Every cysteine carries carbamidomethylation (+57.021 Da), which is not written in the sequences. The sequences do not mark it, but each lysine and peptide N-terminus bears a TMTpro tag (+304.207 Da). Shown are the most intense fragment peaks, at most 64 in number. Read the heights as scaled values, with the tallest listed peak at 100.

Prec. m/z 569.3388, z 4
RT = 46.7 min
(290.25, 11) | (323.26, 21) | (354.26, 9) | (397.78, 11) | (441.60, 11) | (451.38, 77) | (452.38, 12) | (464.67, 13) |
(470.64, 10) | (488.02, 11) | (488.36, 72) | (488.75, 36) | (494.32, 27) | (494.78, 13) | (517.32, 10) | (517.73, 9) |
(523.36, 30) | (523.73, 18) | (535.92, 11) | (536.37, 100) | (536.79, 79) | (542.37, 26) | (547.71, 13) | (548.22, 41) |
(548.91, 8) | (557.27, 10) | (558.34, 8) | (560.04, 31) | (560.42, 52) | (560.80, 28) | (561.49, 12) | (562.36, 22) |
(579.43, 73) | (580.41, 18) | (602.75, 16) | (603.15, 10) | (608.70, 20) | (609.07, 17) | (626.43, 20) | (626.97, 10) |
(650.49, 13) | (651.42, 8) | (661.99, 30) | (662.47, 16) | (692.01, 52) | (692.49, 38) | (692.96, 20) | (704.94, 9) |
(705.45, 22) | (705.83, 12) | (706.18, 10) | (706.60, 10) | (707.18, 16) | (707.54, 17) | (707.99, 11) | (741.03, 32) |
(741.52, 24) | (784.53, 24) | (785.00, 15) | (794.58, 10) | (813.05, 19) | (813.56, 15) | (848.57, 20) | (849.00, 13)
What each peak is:
451.38	y1+
579.43	y2+
650.49	y3+
707.54	y4+
794.58	y5+
626.43	b6++
661.99	b7++
705.45	b8++
741.03	b9++
784.53	b10++
813.05	b11++
452.38	y1+ iso1
580.41	y2+ iso1
Best candidate: GLSKEQASASGAQK
Conf.: high
PTMs: only the fixed ones
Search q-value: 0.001
Measured neutral mass: 2273.326 Da
Order taken from the database: G1-Q6

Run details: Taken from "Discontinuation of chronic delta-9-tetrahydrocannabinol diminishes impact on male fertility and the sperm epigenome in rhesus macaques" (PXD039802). Species: Macaca mulatta. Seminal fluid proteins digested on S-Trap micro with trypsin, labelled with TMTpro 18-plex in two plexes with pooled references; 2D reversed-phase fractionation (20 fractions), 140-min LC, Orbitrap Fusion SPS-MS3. Recorded for this sample: run type: fraction series; material: seminal fluid; mixed conditions: pre-THC, moderate THC, heavy THC and post-discontinuation samples plus pooled reference. Protease for the digest: trypsin. Data acquired on Orbitrap Fusion. Low-resolution MS/MS; allow 0.5 m/z on fragment masses.